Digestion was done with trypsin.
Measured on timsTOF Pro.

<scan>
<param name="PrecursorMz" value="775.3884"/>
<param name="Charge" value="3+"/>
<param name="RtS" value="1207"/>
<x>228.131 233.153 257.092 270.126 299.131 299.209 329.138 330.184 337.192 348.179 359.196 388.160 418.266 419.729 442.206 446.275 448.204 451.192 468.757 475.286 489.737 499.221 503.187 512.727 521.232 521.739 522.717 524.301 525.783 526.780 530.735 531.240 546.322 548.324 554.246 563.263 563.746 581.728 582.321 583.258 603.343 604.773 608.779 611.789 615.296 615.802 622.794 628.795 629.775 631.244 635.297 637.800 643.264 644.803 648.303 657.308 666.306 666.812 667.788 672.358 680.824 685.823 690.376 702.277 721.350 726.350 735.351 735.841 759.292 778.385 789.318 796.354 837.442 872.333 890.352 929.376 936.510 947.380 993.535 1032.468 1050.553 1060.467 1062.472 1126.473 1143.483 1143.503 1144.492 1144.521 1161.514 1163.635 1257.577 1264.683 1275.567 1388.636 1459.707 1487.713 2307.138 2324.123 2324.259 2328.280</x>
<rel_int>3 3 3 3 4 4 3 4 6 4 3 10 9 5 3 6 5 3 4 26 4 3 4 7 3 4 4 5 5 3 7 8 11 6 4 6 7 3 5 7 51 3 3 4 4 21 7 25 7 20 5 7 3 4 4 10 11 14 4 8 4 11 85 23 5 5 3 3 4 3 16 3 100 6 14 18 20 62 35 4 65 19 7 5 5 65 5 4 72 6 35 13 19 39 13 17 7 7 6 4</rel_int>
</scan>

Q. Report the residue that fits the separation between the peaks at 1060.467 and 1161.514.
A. Between the peaks lies a gap of 101.047, matching threonine (T), for which the residue mass is 101.048.

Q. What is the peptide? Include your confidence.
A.
1. SYHDQASTGITLGGVFSGAGGLTK	99%

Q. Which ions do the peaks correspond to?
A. 837.442 (y9), 690.376 (y8), 1161.514 (b11), 1143.503 (b11-H2O), 1050.553 (y12), 947.380 (b9), 603.343 (y7), 1388.636 (b14), 1257.577 (b12-NH3), 993.535 (y11), 475.286 (y5), 628.795 (b12-H2O^2+), 702.277 (b6), 631.244 (b5), 936.510 (y10), 1060.467 (b10), 929.376 (b9-H2O), 1487.713 (b15), 789.318 (b7), 666.812 (b13^2+ iso1), 890.352 (b8), 1264.683 (y14), 1459.707 (a15), 546.322 (y6), 666.306 (b13^2+), 685.823 (b14-H2O^2+), 388.160 (b3), 657.308 (b13-H2O^2+), 418.266 (y4), 531.240 (b10^2+ iso1), 672.358 (y8-H2O), 637.800 (b12^2+), 530.735 (b10^2+), 1163.635 (y13), 525.783 (y12^2+), 1144.492 (b11-NH3), 582.321 (y13^2+), 503.187 (b4), 1032.468 (a10), 468.757 (y10^2+), 228.131 (int(LGG)), 735.841 (b15-NH3^2+), 735.351 (b15-H2O^2+)